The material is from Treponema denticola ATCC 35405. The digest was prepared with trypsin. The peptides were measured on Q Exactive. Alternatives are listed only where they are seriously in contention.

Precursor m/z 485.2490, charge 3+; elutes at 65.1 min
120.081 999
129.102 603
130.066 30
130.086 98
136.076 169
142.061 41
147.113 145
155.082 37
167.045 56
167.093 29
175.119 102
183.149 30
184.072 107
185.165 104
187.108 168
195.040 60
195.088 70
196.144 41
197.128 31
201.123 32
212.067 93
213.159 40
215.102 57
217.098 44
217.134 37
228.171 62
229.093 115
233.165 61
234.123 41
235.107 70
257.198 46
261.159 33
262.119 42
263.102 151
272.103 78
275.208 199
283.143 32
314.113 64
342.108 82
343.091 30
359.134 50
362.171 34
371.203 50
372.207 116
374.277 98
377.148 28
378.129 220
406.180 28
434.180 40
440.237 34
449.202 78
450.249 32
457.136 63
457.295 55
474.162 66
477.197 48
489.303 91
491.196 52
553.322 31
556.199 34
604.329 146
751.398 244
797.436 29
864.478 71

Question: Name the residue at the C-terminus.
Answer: Lysine (K).

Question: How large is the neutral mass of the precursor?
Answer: Neutral mass: 1452.725 Da; formula: (m/z − 1.00728) × 3.

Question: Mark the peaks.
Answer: [(120.081, "immonium F"), (129.102, "y(1)-H2O"), (130.086, "y(1)-NH3"), (147.113, "y(1)"), (185.165, "VI-CO internal"), (187.108, "DV-CO internal"), (212.067, "b(2)-NH3"), (213.159, "VI internal"), (215.102, "DV internal"), (228.171, "VK internal"), (229.093, "b(2)"), (233.165, "IF-CO internal"), (234.123, "NF-CO internal"), (235.107, "FD-CO internal"), (257.198, "y(2)-H2O"), (261.159, "IF internal"), (262.119, "NF internal"), (263.102, "FD internal"), (275.208, "y(2)"), (359.134, "b(3)-NH3"), (362.171, "FDV internal"), (374.277, "y(3)"), (377.148, "NFD internal"), (378.129, "FDD internal"), (474.162, "b(4)-NH3"), (477.197, "FDDV internal"), (489.303, "y(4)"), (604.329, "y(5)"), (751.398, "y(6)"), (864.478, "y(7)")]

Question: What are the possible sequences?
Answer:
#1 NNFDVIFDDVKK | confident

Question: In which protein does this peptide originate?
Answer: PBS lyase HEAT-like repeat domain protein (TDE_0437, Q73QK6), residues 377 to 388.

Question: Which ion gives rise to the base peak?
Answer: Ion: immonium F. m/z: 120.081. Corresponds to the immonium ion of phenylalanine.